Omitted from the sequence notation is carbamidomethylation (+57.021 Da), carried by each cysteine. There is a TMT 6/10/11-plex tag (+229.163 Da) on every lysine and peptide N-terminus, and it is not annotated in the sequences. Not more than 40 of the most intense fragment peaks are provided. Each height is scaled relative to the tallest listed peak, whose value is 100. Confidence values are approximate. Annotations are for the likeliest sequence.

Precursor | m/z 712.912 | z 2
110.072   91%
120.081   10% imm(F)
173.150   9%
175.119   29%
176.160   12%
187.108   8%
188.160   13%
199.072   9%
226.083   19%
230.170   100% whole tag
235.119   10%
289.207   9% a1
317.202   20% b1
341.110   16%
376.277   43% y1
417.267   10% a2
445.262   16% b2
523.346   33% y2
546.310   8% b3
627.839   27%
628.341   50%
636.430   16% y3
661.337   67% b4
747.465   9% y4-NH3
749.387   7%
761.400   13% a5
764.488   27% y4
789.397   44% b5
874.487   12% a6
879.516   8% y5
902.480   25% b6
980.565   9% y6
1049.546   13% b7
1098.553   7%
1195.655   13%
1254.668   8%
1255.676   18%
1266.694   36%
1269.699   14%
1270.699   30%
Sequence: SQTDQLFK (confidence 99%)
Formula: C58[13C]8H107N13[15N]2O19
Matched intensity: 54%
Bond coverage: 7 of 7
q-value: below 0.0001
Protein: [Pyruvate dehydrogenase (acetyl-transferring)] kinase, mitochondrial (Pdk, P91622)
Location: 302-309
Taxon: Drosophila melanogaster
Observed mass: 1423.809 Da
Order taken from the database: none

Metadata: Derived from Drosophila melanogaster. Sample conditions: extract: iPOND streptavidin pull-down of EdU-labelled nascent chromatin; multiplexed conditions: EdU pulse and thymidine chase replicates. Digestion was done with trypsin. The data were collected using HCD fragmentation.